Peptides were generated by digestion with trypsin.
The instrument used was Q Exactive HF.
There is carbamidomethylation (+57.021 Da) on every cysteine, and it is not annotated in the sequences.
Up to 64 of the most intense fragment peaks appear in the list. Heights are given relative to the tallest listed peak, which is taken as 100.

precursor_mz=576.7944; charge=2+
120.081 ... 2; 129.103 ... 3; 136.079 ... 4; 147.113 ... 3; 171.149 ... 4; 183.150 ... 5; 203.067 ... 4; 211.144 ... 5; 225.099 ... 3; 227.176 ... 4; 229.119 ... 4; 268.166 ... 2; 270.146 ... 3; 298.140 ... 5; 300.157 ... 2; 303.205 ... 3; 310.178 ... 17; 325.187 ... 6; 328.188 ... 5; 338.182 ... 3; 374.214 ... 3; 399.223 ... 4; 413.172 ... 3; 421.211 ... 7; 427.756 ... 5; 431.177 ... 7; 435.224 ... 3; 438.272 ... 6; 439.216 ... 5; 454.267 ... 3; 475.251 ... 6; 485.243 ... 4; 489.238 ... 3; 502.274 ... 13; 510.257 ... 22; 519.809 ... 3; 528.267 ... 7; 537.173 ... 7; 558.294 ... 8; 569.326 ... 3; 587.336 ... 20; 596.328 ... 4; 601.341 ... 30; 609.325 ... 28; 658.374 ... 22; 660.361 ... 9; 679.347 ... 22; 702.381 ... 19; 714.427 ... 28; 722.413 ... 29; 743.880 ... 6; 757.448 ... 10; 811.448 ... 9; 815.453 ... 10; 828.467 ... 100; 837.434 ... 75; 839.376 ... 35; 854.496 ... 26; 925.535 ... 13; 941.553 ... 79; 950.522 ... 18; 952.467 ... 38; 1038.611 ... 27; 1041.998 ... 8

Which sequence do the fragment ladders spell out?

The precursor ion at m/z 576.7944 carries charge 2+, so its neutral mass is 1151.574 Da.

Series: y; read from: C-terminus; start: water plus a proton (19.018):
y1 147.113: +128.095 = K
y2 310.178: +163.065 = Y
y3 439.216: +129.038 = E
y4 510.257: +71.041 = A
y5 609.325: +99.068 = V
y6 722.413: +113.088 = L/I
y7 837.434: +115.021 = D
y8 950.522: +113.088 = L/I
How far from the last y ion to MH+? 202.06 = perhaps A + M, or D + S (order unknown)

The b series goes from the N-terminus, and its starting value is a proton (1.007):
b2 203.067: +202.060 = perhaps A + M, or D + S (order unknown)
b4 431.177: +228.110 = perhaps D + L/I, or E + V, or M + P (order unknown)

The steps fix <202.060>LDLVAEYK, where a mass stands for residues that they leave open. L is written for L/I.

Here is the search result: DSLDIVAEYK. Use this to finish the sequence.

- DS: calculated 202.059, observed 202.060
Whole peptide: calculated 1151.571 Da, measured 1151.574.

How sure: 0.99
Identified fragments: 147.113: y1, 310.178: y2, 439.216: y3, 510.257: y4, 609.325: y5, 722.413: y6, 837.434: y7, 950.522: y8, 203.067: b2, 431.177: b4, 129.103: y1-H2O, 421.211: y3-H2O, 298.140: b3-H2O, 413.172: b4-H2O, 300.157: VAE internal, 328.188: DIV internal, 399.223: DIVA internal, 136.079: Imm-Y
Apparently also in the isolation window: LLAPVAPTLEK/2 at m/z 576.36, with 227.176: b2, 658.374: y6, 757.448: y7, 854.496: y8, 925.535: y9